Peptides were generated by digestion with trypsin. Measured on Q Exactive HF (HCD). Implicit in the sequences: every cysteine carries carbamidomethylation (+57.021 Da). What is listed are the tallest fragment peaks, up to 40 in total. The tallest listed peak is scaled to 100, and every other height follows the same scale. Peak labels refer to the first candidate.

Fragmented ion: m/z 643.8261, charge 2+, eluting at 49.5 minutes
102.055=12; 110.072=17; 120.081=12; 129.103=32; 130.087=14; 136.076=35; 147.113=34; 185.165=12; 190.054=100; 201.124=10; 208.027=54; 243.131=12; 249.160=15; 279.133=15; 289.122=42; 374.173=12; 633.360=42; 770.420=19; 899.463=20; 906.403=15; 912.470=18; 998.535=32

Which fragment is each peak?
147.113 = y1 +K | 633.360 = y5 | 770.420 = y6 +H | 899.463 = y7 +E | 998.535 = y8 +V | 190.054 = b1 +(+42.01)-M(+15.99) | 289.122 = b2 +V | 129.103 = y1-H2O | 130.087 = y1-NH3 | 374.173 = int(PEF) | 102.055 = Imm-E | 110.072 = Imm-H | 120.081 = Imm-F

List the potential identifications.
(+42.01)-M(+15.99)VVEHPEFLK
Confidence in the match: very strong, 99%
Lower-ranked matches: none

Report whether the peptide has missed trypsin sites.
No.

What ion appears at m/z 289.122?
At m/z 289.122: b2, corresponding to the first 2 residues (MV), charge 1+.

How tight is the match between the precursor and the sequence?
The computed m/z is 643.8261; the error is therefore 0.0 ppm.

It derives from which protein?
Gelsolin (GSN, P06396), residues 52 to 61 (not unique: other genes encoding it, 1).